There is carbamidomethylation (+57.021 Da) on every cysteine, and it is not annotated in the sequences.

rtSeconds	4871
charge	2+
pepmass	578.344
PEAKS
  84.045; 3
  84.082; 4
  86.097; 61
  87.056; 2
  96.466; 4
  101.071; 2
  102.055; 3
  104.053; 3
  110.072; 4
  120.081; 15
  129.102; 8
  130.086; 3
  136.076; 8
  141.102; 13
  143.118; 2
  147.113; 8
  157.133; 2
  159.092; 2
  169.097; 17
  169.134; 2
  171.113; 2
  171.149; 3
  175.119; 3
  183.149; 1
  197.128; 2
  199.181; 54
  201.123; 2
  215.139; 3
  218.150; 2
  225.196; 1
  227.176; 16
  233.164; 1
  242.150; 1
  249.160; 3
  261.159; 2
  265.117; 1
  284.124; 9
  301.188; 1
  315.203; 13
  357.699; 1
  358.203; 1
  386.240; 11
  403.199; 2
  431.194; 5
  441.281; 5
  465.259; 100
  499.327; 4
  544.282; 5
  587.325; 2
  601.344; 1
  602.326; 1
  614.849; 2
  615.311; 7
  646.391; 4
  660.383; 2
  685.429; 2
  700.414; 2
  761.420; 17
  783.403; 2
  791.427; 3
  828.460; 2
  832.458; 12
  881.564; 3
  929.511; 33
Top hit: LIPADFIAPAK
Posterior probability: 0.99
Modified residues: none
Chemical formula: C56H90N12O14
Theoretical neutral mass: 1154.6699 Da
Bond coverage: 9 of 10
Source protein: Glucose-6-phosphate isomerase (WBGene00112519, A0A2A6CCS4)
Protein's organism: Pristionchus pacificus
Measured neutral mass: 1154.673 Da
What each peak is: 84.08 (imm(K-17)); 86.10 (imm(L/I)); 120.08 (imm(F)); 129.10 (y1-18); 130.09 (y1-17); 141.10 (internal PA-28); 147.11 (y1); 169.10 (internal PA); 199.18 (a2); 201.12 (y2-17); 218.15 (y2); 227.18 (b2); 233.16 (internal FI-28); 261.16 (internal FI); 284.12 (internal PAD); 315.20 (y3); 386.24 (y4); 431.19 (internal PADF); 465.26 (y9^2); 499.33 (y5); 615.31 (internal PADFIA); 646.39 (y6); 761.42 (y7); 832.46 (y8); 929.51 (y9)

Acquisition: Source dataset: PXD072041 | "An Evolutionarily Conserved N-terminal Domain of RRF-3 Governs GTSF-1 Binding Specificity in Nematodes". The study's record names Caenorhabditis briggsae and Pristionchus pacificus. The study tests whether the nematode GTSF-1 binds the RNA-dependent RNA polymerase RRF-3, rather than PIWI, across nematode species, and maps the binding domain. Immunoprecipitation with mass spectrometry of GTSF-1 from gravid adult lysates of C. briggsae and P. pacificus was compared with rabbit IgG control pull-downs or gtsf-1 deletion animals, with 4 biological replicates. Sample conditions: material: whole animals (gravid adults); genotype: wild type; treatment: IgG control (rabbit IgG); time: adult; extract: immunoprecipitation. The proteins had been digested by trypsin. Instrument: Q Exactive Plus (fragmentation by HCD).